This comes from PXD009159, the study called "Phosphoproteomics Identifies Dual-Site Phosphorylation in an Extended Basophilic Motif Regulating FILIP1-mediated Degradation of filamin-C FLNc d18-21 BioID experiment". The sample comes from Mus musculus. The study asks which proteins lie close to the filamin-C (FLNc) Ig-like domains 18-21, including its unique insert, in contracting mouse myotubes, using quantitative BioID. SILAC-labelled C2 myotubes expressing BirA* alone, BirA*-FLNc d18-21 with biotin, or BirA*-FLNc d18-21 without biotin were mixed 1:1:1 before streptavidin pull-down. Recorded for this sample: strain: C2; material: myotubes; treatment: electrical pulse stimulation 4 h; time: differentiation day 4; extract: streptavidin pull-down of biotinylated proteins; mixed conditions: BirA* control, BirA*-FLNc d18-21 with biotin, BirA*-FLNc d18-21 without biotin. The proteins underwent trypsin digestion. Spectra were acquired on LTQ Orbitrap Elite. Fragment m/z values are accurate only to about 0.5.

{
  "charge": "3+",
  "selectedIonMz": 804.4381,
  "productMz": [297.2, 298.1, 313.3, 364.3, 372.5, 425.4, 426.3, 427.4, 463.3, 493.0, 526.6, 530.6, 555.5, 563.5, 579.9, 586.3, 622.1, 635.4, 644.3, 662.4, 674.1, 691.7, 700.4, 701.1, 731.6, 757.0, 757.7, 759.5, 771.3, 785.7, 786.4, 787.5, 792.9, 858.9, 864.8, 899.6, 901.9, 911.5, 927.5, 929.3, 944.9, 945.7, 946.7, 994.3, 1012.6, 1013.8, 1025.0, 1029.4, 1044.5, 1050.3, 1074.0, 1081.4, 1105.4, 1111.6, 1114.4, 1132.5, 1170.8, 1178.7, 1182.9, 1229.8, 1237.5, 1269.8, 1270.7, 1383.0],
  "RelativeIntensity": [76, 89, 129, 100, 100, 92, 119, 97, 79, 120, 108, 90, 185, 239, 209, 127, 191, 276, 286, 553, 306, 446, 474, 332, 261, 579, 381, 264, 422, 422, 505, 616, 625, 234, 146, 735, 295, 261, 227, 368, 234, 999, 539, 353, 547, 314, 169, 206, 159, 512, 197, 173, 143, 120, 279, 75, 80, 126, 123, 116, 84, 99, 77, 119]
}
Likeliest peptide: QK[Label:13C(6)15N(2)]VPAQQLQEAGILSQEELQR[Label:13C(6)15N(4)], 99%
Formula: C90[13C]12H173N25[15N]6O35
Error: -0.4 ppm
Backbone bonds with an ion: 12 of 20
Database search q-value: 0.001
Organism: Mus musculus
Precursor neutral mass: 2410.292 Da
Residues the ladder does not order: Q1-K2, P4-E10, S15-Q16
Ions assigned: 313.3 -> y2+, 364.3 -> b3+, 426.3 -> y3+, 555.5 -> y4+, 563.5 -> y9++, 579.9 -> b10++, 644.3 -> b12++, 691.7 -> b13-H2O++ or y12++, 700.4 -> b13++, 757.0 -> b14++, 864.8 -> b16++, 899.6 -> y7+, 929.3 -> b17++, 1012.6 -> y8+, 1013.8 -> y8+ M+1, 1025.0 -> y18++, 1050.3 -> b19++, 1074.0 -> y19++, 1105.4 -> b20-H2O++, 1114.4 -> b20++, 1182.9 -> y10+, 1229.8 -> b11+